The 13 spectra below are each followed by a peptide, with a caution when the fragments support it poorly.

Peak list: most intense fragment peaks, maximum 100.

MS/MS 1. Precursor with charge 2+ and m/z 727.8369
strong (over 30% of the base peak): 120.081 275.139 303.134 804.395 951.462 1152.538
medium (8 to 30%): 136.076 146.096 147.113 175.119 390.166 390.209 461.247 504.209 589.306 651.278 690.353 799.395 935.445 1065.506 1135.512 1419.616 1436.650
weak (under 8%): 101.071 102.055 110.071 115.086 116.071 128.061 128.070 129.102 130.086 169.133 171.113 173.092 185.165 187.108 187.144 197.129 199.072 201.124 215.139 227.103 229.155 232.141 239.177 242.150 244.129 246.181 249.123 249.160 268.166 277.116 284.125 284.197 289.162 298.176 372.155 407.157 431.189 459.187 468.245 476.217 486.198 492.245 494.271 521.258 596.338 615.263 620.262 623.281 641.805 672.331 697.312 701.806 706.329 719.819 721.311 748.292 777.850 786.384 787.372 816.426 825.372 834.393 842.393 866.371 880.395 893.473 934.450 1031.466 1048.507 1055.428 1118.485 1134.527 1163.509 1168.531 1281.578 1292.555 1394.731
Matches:
* [+26.0157]-FESNFNTQATNR (85%)
Mass error: +0.4 ppm
Neutral mass: 1453.659 Da
Annotation:
101.071,Imm-Q
102.055,Imm-E
120.081,Imm-F
146.096,a1
173.092,internal AT
175.119,y1
275.139,a2
289.162,y2
303.134,b2
372.155,b3-H2O
390.166,b3
390.209,y3
461.247,y4
476.217,a4
486.198,b4-H2O
504.209,b4
589.306,y5
623.281,a5
651.278,b5
690.353,y6
748.292,b6-NH3
786.384,y7-H2O
787.372,y7-NH3
804.395,y7
866.371,b7
951.462,y8
1065.506,y9
1134.527,y10-H2O
1135.512,y10-NH3
1152.538,y10
1281.578,y11

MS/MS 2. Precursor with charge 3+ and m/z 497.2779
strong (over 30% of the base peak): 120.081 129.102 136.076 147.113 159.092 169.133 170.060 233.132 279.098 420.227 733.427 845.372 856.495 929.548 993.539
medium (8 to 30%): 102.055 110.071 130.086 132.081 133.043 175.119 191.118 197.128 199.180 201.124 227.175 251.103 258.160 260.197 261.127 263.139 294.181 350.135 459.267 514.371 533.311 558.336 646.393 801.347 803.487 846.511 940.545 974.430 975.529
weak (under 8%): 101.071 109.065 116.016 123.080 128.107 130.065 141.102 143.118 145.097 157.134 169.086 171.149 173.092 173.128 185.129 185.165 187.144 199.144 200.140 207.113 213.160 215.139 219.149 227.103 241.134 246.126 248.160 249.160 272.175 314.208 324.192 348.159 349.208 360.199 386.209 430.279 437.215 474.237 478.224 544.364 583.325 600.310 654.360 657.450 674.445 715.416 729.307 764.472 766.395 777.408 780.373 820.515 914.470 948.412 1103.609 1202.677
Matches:
* WVVYHELVLTTK picked at isotope +2 (90%)
Neutral mass: 1488.812 Da (M+2 peak)
Annotation:
102.055,Imm-E
110.071,Imm-H
129.102,y1-H2O
130.086,y1-NH3
136.076,Imm-Y
147.113,y1
159.092,Imm-W
248.160,y2
258.160,a2
272.175,y5-H2O^2
349.208,y3
674.445,y6
803.487,y7
940.545,y8
1103.609,y9
1202.677,y10

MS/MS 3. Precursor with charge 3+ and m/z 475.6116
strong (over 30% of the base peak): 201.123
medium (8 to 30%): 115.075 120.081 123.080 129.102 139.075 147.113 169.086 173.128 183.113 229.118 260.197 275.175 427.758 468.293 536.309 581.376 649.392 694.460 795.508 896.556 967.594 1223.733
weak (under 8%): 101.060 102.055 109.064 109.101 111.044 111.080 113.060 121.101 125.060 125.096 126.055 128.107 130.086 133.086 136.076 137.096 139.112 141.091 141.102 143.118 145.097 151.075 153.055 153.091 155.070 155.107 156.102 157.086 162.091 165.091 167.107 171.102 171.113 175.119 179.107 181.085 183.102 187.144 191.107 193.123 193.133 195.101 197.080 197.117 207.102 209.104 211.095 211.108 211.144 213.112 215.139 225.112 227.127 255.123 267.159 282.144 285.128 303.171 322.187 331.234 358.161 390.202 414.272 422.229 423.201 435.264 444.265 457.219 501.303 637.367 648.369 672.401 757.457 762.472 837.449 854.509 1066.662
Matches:
* DLEVATTIIHALK picked at isotope +1 (99%)
Neutral mass: 1423.813 Da (M+1 peak)
Annotation:
102.055,Imm-E
129.102,y1-H2O
130.086,y1-NH3
147.113,y1
201.123,a2
211.108,b2-H2O
229.118,b2
260.197,y2
322.187,internal IHA
331.234,y3
358.161,b3
468.293,y4
581.376,y5
694.460,y6
795.508,y7
896.556,y8
967.594,y9
1066.662,y10

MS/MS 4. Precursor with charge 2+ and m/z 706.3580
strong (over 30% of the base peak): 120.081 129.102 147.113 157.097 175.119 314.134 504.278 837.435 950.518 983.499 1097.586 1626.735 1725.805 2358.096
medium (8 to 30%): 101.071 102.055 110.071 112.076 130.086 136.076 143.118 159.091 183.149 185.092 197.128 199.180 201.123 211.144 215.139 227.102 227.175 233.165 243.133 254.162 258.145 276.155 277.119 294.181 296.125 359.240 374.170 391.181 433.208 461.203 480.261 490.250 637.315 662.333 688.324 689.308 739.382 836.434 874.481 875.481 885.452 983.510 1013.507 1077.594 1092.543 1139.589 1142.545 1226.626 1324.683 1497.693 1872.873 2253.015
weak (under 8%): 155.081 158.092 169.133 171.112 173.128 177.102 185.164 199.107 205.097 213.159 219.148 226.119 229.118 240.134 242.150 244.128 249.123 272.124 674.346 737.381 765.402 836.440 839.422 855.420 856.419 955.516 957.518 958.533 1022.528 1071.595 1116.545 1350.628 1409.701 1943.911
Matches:
* SPEFISLFVDEK picked at isotope +1 (90%)
Neutral mass: 1410.701 Da (M+1 peak)
Annotation:
102.055,Imm-E
120.081,Imm-F
129.102,y1-H2O
130.086,y1-NH3
147.113,y1
157.097,a2
185.092,b2
258.145,y2-H2O
276.155,y2
296.125,b3-H2O
314.134,b3
374.170,internal PEF
391.181,y3
433.208,a4
461.203,b4
490.250,y4
637.315,y5
837.435,y7
950.518,y8
1097.586,y9
1226.626,y10

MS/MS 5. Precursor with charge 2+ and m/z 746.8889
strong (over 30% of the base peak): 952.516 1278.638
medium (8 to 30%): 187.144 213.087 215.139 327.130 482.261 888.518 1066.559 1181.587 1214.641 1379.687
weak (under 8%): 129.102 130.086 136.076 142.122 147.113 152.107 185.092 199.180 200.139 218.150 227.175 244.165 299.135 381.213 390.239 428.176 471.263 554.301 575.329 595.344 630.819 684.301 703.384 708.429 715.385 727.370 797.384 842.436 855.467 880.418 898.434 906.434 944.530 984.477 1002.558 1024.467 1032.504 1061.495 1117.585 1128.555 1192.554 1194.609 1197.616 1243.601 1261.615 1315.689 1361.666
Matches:
* ITPDNPM[+15.9949]LITYAK (75%)
Neutral mass: 1491.763 Da
Annotation:
129.102,y1-H2O
130.086,y1-NH3
136.076,Imm-Y
147.113,y1
185.092,internal PD-CO
187.144,a2
199.180,internal LI-CO
200.139,y2-H2O
213.087,internal PD
215.139,b2
218.150,y2
227.175,internal LI
327.130,internal PDN
381.213,y3
428.176,internal TPDN
471.263,internal PM[+15.9949]LI
482.261,y4
595.344,y5
630.819,y11-H2O^2
684.301,internal PDNPM[+15.9949]L
708.429,y6
855.467,y7
880.418,b8-H2O
888.518,y8-CH4SO
898.434,b8
952.516,y8
1002.558,y9-CH4SO
1066.559,y9
1117.585,y10-CH4SO
1181.587,y10
1214.641,y11-CH4SO
1261.615,y11-NH3
1278.638,y11
1315.689,y12-CH4SO
1361.666,y12-H2O
1379.687,y12

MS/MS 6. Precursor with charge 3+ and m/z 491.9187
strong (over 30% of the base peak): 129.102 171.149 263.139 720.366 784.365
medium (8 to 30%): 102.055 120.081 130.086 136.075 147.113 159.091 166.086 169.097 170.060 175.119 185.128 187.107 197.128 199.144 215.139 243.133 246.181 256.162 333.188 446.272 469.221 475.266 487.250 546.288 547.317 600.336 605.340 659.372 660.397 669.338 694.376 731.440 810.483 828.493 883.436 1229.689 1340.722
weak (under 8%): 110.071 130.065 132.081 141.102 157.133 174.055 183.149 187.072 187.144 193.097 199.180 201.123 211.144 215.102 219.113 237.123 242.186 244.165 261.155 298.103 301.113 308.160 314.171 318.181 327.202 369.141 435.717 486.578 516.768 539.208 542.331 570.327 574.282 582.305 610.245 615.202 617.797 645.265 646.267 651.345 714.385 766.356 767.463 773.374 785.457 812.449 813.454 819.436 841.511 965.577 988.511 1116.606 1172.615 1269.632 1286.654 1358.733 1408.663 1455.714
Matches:
* WNSEDLKIPENK picked at isotope +1 (90%)
Neutral mass: 1472.734 Da (M+1 peak)
Annotation:
102.055,Imm-E
129.102,y1-H2O
130.086,y1-NH3
147.113,y1
159.091,Imm-W
261.155,y2
487.250,y4
600.336,y5
615.202,b5-NH3
841.511,y7
1172.615,y10
1269.632,y11-NH3
1286.654,y11
Looks chimeric with: EGEASTAPALTLTGR/3 at m/z 491.92, with y1 175.119, b2 187.072, y3 333.188, y4 446.272, y5 547.317, b7 646.267, y7 731.440, y8 828.493

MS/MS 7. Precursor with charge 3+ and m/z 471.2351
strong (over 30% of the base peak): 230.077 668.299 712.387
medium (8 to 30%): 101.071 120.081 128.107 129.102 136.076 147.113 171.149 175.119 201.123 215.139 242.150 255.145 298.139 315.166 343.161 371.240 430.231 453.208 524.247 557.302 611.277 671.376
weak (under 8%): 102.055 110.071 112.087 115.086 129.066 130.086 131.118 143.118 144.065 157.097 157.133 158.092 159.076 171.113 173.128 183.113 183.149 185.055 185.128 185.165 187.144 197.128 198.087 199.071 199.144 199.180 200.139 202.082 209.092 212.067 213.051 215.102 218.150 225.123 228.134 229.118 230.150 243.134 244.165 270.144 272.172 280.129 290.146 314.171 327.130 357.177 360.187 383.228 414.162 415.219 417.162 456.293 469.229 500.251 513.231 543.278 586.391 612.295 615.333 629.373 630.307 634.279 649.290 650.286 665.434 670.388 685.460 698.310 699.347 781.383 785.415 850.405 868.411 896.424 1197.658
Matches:
* VVDTQSIGSAYDR picked at isotope +1 (99%)
Neutral mass: 1410.683 Da (M+1 peak)
Annotation:
101.071,Imm-Q
112.087,Imm-R-NH3
136.076,Imm-Y
158.092,y1-NH3
171.149,a2
175.119,y1
199.144,b2
290.146,y2
314.171,b3
415.219,b4
430.231,internal TQSI
453.208,y3
524.247,y4
543.278,b5
611.277,y5
612.295,b6-H2O
630.307,b6
650.286,y6-H2O
668.299,y6
781.383,y7
850.405,y8-H2O
868.411,y8

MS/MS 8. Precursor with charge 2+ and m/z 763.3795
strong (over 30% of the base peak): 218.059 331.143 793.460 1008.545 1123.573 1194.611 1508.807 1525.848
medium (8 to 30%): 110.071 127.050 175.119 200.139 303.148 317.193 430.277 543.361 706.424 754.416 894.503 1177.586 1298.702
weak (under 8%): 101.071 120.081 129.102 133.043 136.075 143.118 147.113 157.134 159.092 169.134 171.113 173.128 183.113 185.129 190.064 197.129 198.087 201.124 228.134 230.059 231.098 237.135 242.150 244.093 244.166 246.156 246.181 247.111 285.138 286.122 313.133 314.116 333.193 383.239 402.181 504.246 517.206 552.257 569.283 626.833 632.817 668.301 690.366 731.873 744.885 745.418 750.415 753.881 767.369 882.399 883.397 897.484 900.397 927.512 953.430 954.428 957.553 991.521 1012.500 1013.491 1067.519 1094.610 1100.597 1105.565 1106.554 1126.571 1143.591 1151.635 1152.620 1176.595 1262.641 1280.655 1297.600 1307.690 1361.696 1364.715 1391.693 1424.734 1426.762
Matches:
* C[+57.0215]GIADNTSYILAAR picked at isotope +1 (99%)
Neutral mass: 1524.744 Da (M+1 peak)
Annotation:
133.043,a1
136.075,Imm-Y
143.118,internal GI-CO
157.134,internal IA-CO
171.113,internal GI
175.119,y1
185.129,internal IA
190.064,a2
218.059,b2
242.150,internal GIA
246.156,y2
303.148,a3
313.133,b3-H2O
317.193,y3
331.143,b3
402.181,b4
430.277,y4
517.206,b5
543.361,y5
706.424,y6
793.460,y7
894.503,y8
991.521,y9-NH3
1008.545,y9
1105.565,y10-H2O
1106.554,y10-NH3
1123.573,y10
1176.595,y11-H2O
1177.586,y11-NH3
1194.611,y11
1307.690,y12
1364.715,y13

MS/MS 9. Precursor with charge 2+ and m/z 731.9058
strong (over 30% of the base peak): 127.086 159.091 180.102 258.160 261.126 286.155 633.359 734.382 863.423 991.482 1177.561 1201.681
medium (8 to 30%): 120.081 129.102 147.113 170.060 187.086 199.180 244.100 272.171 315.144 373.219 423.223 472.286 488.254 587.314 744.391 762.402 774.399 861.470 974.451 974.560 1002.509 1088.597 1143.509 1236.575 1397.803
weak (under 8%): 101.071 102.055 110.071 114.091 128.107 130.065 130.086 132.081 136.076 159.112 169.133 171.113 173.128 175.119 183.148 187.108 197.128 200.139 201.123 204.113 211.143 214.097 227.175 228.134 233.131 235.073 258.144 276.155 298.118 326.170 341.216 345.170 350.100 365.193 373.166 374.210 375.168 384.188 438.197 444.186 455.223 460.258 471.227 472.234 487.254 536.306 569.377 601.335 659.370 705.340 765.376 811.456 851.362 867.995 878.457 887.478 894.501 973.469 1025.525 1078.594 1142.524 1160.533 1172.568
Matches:
* LM[+15.9949]LNLVEPIFEK picked at isotope +1 (99%)
Neutral mass: 1461.797 Da (M+1 peak)
Annotation:
102.055,Imm-E
120.081,Imm-F
129.102,y1-H2O
130.086,y1-NH3
147.113,y1
197.128,b2-CH4SO
233.131,a2
258.144,y2-H2O
261.126,b2
276.155,y2
326.170,internal VEP
341.216,internal LNL
374.210,b3
375.168,internal M[+15.9949]LN
423.223,y3
460.258,a4
471.227,b4-NH3
487.254,internal EPIF
488.254,b4
536.306,y4
601.335,b5
633.359,y5
744.391,y6-H2O
762.402,y6
861.470,y7
974.560,y8
1088.597,y9
1201.681,y10

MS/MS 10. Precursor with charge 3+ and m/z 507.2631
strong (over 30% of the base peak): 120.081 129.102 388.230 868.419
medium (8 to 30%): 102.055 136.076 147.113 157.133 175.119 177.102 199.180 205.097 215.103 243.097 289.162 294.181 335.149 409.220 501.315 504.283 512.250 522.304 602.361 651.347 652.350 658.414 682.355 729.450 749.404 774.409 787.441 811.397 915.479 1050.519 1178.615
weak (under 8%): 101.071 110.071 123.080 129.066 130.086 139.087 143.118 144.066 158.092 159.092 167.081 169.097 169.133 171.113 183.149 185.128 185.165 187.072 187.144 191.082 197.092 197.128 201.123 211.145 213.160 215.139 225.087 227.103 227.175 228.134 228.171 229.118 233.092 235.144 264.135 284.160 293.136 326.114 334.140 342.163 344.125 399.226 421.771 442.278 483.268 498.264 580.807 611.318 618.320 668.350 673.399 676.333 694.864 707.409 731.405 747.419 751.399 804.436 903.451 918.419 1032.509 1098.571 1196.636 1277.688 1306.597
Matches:
* [+42.0106]-AEVKFEGDTLVNR (85%)
Mass error: -0.2 ppm
Neutral mass: 1518.767 Da
Annotation:
102.055,Imm-E
120.081,Imm-F
158.092,y1-NH3
175.119,y1
215.103,a2
225.087,b2-H2O
243.097,b2
289.162,y2
334.140,internal FEG
342.163,b3
388.230,y3
501.315,y4
504.283,internal EVKF
580.807,y10-H2O^2
602.361,y5
694.864,y12-H2O^2
774.409,y7
903.451,y8
918.419,b8
1032.509,y9-H2O
1050.519,y9
1178.615,y10
1277.688,y11

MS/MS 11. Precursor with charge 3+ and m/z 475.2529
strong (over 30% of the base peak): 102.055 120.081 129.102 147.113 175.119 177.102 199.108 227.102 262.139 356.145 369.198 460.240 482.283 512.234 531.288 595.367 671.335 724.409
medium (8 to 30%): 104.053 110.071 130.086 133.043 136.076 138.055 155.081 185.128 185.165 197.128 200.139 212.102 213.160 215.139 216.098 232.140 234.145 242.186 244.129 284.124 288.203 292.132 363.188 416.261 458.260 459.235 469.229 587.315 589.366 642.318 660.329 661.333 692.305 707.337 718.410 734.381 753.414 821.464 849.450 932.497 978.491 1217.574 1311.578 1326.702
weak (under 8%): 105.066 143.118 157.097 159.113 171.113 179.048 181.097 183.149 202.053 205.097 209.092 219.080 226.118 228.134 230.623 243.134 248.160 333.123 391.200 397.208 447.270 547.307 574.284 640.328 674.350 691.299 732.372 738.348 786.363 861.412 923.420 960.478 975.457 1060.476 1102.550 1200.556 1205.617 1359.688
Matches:
* LKPGEIDPNPESK (99%)
Mass error: +1.0 ppm
Neutral mass: 1422.737 Da
Annotation:
102.055,Imm-E
129.102,y1-H2O
130.086,y1-NH3
147.113,y1
230.623,y4^2
234.145,y2
242.186,b2
363.188,y3
460.240,y4
531.288,b10^2
574.284,y5
671.335,y6
753.414,b7
786.363,y7

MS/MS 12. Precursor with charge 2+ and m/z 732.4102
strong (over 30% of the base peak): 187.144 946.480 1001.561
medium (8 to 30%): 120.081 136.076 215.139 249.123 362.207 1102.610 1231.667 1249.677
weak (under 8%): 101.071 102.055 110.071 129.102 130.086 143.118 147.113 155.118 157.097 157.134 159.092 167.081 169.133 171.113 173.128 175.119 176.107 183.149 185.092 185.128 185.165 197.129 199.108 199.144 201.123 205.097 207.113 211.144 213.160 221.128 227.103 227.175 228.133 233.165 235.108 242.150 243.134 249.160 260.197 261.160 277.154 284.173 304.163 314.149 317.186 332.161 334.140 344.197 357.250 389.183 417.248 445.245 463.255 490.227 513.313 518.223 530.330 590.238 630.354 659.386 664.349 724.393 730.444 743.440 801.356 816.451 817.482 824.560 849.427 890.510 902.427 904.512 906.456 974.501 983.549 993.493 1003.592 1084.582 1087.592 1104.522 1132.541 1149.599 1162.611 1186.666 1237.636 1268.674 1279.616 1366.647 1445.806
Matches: no confident match
Neutral mass: 1462.806 Da

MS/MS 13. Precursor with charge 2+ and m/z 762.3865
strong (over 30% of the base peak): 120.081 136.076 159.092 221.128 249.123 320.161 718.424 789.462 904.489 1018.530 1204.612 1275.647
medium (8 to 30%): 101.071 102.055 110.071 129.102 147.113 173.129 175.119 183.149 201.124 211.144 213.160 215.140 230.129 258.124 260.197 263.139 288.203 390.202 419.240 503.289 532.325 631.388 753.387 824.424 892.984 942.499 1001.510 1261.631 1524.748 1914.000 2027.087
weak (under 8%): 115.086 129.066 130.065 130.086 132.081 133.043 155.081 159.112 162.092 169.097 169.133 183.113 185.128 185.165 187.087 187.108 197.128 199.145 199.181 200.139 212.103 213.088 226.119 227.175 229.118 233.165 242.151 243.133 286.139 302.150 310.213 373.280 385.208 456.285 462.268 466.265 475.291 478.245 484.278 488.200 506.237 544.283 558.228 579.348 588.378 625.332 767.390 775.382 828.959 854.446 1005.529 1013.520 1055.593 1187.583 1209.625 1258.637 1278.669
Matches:
* TFAWNDASVLRPF (99%)
Mass error: +1.0 ppm
Neutral mass: 1522.758 Da
Annotation:
120.081,Imm-F
159.092,Imm-W
159.112,internal SV-CO
169.097,internal SV-H2O
185.165,internal VL-CO
187.108,internal SV
213.160,internal VL
221.128,a2
230.129,internal AW-CO
249.123,b2
258.124,internal AW
263.139,y2
302.150,b3-H2O
320.161,b3
419.240,y3
478.245,a4
506.237,b4
532.325,y4
631.388,y5
718.424,y6
753.387,prec-H2O^2
789.462,y7
904.489,y8
1001.510,y9-NH3
1018.530,y9
1187.583,y10-NH3
1204.612,y10
1261.631,b11
1275.647,y11

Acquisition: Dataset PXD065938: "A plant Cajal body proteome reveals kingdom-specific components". Material from Nicotiana benthamiana was analysed. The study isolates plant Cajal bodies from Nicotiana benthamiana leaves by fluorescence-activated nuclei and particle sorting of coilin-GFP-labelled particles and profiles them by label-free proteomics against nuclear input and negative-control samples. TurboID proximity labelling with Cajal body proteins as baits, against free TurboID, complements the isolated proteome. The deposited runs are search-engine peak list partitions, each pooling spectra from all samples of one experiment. The enzyme used for digestion was trypsin. The software merged each recognised isotope cluster into one peak at charge 1.